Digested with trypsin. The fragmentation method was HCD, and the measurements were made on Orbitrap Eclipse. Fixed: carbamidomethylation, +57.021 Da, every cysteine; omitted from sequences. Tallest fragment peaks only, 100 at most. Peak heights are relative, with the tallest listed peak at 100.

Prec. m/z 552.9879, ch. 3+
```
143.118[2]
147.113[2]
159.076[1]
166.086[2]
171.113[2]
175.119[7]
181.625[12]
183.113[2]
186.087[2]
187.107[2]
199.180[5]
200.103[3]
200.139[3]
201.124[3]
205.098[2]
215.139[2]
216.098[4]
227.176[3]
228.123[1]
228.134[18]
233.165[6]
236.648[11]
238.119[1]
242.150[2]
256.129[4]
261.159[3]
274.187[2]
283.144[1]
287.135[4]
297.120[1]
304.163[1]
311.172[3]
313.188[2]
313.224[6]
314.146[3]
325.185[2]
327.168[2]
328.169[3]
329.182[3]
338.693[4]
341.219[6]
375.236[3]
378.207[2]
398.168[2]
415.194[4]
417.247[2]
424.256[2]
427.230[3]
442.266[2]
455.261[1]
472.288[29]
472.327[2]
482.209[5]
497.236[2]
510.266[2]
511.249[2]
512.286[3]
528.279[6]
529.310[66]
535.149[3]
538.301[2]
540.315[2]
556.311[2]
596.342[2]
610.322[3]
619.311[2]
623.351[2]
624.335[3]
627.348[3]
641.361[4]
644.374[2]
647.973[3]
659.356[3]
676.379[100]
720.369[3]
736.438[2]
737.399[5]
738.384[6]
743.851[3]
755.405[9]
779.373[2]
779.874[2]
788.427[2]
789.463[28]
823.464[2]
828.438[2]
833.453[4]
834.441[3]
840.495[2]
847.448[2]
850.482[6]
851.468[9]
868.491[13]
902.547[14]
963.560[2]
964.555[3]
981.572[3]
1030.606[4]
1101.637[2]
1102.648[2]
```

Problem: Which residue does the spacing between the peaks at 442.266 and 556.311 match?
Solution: With a residue mass of 114.043, asparagine (N) matches the gap of 114.045.

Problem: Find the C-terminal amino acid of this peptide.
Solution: R, arginine.

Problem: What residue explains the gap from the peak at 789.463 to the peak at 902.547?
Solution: Here the gap is 113.084, a match for leucine or isoleucine (L/I) with its residue mass of 113.084.

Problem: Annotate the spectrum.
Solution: 143.118 [int GL-CO]; 171.113 [int GL]; 175.119 [y1]; 183.113 [int TV-H2O]; 186.087 [int NA]; 199.180 [int LL-CO]; 200.103 [int AQ]; 200.139 [a3]; 201.124 [int TV]; 205.098 [int FG]; 215.139 [int LT]; 216.098 [int TN]; 227.176 [int LL]; 228.134 [b3]; 233.165 [int LF-CO]; 236.648 [y4++]; 238.119 [int GPT-H2O]; 242.150 [int QL]; 256.129 [int GPT]; 261.159 [int LF]; 274.187 [y2]; 287.135 [int TNA]; 311.172 [int LTN-H2O]; 313.188 [int AQL]; 313.224 [a4]; 314.146 [int NAQ]; 329.182 [int LTN]; 338.693 [y6++]; 341.219 [b4]; 375.236 [y3]; 415.194 [int TNAQ]; 424.256 [b5-H2O]; 427.230 [int NAQL]; 442.266 [b5]; 455.261 [y4-NH3]; 472.288 [y4]; 512.286 [y5-NH3]; 529.310 [y5]; 538.301 [b6-H2O]; 556.311 [b6]; 610.322 [b7-NH3]; 627.348 [b7]; 659.356 [y6-NH3]; 676.379 [y6]; 737.399 [b8-H2O]; 738.384 [b8-NH3]; 755.405 [b8]; 789.463 [y7]; 840.495 [a9]; 850.482 [b9-H2O]; 851.468 [b9-NH3]; 868.491 [b9]; 902.547 [y8]; 963.560 [b10-H2O]; 964.555 [b10-NH3]; 981.572 [b10]; 1030.606 [y9]; 1101.637 [y10]; 1102.648 [y10 M+1]

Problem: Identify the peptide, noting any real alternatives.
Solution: GGLLTNAQLLFGPTVR
Reliability: confident, 99%

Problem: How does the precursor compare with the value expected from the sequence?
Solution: +3.6 ppm, based on a calculated m/z of 552.9859.